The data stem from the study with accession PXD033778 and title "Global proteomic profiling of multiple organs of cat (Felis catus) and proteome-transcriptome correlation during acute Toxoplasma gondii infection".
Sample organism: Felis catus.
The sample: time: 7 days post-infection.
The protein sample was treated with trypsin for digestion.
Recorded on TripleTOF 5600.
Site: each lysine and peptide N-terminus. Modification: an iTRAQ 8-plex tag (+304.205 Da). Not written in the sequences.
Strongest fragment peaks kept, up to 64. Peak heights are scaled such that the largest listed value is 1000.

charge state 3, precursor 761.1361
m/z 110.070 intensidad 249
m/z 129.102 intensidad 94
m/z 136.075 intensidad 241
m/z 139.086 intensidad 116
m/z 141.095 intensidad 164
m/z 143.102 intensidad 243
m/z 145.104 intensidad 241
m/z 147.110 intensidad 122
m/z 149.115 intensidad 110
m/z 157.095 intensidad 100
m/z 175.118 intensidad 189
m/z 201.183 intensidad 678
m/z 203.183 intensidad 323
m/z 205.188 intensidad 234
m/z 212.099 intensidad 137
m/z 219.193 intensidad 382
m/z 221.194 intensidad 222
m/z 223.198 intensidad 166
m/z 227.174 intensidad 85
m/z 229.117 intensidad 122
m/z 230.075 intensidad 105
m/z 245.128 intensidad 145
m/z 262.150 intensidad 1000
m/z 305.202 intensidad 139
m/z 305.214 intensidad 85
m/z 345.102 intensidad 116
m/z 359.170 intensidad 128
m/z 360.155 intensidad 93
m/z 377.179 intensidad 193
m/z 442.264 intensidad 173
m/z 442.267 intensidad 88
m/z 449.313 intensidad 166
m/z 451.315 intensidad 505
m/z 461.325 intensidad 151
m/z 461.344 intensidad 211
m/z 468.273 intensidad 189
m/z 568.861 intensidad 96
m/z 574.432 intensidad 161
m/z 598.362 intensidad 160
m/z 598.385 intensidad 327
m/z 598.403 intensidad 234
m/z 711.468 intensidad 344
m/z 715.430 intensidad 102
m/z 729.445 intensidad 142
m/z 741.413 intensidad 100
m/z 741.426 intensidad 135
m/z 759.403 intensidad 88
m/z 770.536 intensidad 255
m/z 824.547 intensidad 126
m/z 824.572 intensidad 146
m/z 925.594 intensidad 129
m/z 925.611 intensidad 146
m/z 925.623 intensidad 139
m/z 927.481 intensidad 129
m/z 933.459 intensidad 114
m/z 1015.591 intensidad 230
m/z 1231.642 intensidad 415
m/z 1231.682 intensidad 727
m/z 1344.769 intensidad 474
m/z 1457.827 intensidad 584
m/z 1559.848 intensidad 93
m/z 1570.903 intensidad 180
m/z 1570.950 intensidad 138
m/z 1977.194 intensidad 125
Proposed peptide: YKDTDLLILFK, 99%
Modifications: only the fixed ones; Elemental formula: C87[13C]21H177N22[15N]3O27; Error: +0.1 ppm; Source protein: Small RNA binding exonuclease protection factor La (SSB, A0ABI7ZJN1); Location: 175-185
Fragment annotation:
mz,ion
136.075,imm(Y)
451.315,y(1)
468.273,b(1)
598.385,y(2)
711.468,y(3)
824.547,y(4)
1015.591,b(3)
1231.682,b(5)
1344.769,b(6)
1457.827,b(7)
1570.950,b(8)